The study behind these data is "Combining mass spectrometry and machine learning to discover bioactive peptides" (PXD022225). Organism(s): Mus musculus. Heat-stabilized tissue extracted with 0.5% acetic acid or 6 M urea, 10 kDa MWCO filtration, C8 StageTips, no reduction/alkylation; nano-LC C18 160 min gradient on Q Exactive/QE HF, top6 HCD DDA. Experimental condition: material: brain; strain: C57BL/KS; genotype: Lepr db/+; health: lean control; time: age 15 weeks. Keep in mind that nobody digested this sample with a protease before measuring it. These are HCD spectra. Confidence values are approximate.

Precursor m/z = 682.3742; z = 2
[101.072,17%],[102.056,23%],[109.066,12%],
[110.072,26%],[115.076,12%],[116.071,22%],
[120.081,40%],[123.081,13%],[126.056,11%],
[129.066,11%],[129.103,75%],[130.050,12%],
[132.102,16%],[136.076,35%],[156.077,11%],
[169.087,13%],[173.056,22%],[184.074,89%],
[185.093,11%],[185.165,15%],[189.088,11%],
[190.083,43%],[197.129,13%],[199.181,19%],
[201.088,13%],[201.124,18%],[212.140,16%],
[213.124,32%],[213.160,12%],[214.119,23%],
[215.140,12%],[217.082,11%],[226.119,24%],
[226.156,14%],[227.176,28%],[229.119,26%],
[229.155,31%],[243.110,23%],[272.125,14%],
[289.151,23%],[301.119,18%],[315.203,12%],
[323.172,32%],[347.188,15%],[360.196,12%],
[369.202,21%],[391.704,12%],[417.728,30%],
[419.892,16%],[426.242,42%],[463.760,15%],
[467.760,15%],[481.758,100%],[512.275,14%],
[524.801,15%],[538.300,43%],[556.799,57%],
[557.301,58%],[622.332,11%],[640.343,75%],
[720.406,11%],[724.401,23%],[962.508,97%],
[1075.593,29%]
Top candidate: AGNPKATPPQIVNG (prob. 99%)
Modifications: none; Calculated monoisotopic mass: 1362.7256 Da; Share of listed intensity explained: 38%; Bond coverage: 8 of 13; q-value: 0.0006; Protein: SH3 domain-binding glutamic acid-rich-like protein 3 (Sh3bgrl3, Q91VW3); Protein positions: 54-67
Interpreted peaks:
a(2) 101.072
b(2) 129.066
y(2)-17 173.056
y(2) 190.083
b(3) 243.110
y(3)-17 272.125
y(3) 289.151
PPQ internal 323.172
b(8)-18^2 360.196
b(8)^2 369.202
b(9)^2 417.728
b(10)^2 481.758
b(11)^2 538.300
b(7)-18 622.332
b(7) 640.343
y(7) 724.401
b(10) 962.508
b(11) 1075.593